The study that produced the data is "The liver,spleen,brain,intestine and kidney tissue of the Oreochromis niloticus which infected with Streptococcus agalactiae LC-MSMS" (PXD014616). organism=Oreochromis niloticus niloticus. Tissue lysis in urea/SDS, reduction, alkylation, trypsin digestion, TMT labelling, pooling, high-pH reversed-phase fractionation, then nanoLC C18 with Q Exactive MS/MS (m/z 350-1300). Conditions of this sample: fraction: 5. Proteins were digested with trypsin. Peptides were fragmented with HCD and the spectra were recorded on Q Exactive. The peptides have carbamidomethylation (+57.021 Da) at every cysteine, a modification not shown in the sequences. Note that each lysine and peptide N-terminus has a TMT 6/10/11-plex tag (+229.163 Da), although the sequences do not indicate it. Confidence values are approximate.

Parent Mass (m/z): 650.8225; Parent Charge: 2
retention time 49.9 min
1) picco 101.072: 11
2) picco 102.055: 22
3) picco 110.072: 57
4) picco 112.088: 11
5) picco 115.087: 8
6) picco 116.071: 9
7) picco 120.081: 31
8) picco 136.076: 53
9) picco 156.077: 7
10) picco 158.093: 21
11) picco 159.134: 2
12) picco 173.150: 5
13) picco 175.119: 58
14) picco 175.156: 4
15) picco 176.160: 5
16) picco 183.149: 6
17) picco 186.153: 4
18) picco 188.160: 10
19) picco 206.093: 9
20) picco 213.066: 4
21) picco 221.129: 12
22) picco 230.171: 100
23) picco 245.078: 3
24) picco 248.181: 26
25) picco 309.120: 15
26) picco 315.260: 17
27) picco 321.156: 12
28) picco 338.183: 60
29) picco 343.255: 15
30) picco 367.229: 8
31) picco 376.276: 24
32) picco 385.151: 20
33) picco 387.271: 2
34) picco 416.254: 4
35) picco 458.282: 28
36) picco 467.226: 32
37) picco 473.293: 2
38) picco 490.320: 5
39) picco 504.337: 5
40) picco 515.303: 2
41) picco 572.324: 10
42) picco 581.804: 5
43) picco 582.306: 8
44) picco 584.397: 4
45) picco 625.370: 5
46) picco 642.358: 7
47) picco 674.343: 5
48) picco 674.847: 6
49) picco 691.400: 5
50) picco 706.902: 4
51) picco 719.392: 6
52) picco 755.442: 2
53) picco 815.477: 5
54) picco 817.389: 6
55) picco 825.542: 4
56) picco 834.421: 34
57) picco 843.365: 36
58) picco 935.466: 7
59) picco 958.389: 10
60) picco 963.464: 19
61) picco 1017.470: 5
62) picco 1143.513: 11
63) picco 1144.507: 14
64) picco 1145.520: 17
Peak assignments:
tag ion: 230.171
y2: 338.183
y1: 175.119
imm. Y: 136.076
y7: 843.365
b6: 834.421
y3: 467.226
imm. F: 120.081
b2: 458.282
imm. E: 102.055
y1-NH3: 158.093
b7: 963.464
a1: 315.260
b1: 343.255
y2-NH3: 321.156
imm. R-NH3: 112.088
b4: 572.324
y8: 958.389
a7: 935.466
b5: 719.392
a5: 691.400
int DE: 245.078
b3: 515.303
Peptide matches:
1) IDGGFDEYR [almost certain]
Chemical formula: C55[13C]4H86N13[15N]O19; Theoretical neutral mass: 1299.6298 Da; Backbone bonds with an ion: 8 of 8; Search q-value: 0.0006; Source protein: ATP-binding cassette sub-family F member 3 (ABCF3, A0A669BDE3); Residues: 686-694; Species: Oreochromis niloticus; Neutral mass: 1299.630 Da; Stretches of unproven order: none